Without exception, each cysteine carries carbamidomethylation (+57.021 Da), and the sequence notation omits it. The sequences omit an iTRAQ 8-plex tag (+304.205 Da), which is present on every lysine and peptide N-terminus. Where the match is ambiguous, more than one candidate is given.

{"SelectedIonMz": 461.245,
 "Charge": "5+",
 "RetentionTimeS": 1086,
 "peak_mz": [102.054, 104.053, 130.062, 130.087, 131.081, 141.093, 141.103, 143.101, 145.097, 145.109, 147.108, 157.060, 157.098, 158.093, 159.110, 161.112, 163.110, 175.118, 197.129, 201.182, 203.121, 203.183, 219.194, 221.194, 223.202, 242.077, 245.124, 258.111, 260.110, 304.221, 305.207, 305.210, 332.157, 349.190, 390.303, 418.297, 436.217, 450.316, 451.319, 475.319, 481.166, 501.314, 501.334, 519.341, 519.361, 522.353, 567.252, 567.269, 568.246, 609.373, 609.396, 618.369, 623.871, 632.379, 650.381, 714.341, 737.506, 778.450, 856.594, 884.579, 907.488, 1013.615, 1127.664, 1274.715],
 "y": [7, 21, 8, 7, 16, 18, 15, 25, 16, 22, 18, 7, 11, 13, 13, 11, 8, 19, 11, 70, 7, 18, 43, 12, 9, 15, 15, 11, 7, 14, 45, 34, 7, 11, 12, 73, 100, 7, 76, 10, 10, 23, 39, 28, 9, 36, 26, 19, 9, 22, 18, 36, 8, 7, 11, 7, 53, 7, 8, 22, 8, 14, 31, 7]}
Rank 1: LTMQEIDNSNGSVSAK
Chance of being right: 0.90
Mods: only the fixed ones
Molecular formula: C82[13C]14H164N26[15N]2O34S
Theoretical neutral mass: 2301.2096 Da
Bonds covered: 8 of 15
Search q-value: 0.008
Neutral mass: 2301.189 Da
Residues the ladder does not order: I6-V13
Peak identities: y1 at 451.319, b1 at 418.297, b2-H2O at 501.334, y2 at 522.353, b2 at 519.341, immonium M at 104.053, y3 at 609.396, a1 at 390.303, b3 at 650.381, b5 at 907.488, b3-H2O at 632.379, b4 at 778.450, immonium E at 102.054

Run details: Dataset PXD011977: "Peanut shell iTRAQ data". Source organism: Arachis hypogaea. Experimental condition: run type: fraction series; material: shell; extract: high-pH reversed-phase peptide fraction; itraq channels: mixed treatment conditions. The proteins had been digested by trypsin. Measurements were performed with TripleTOF 5600 as the instrument.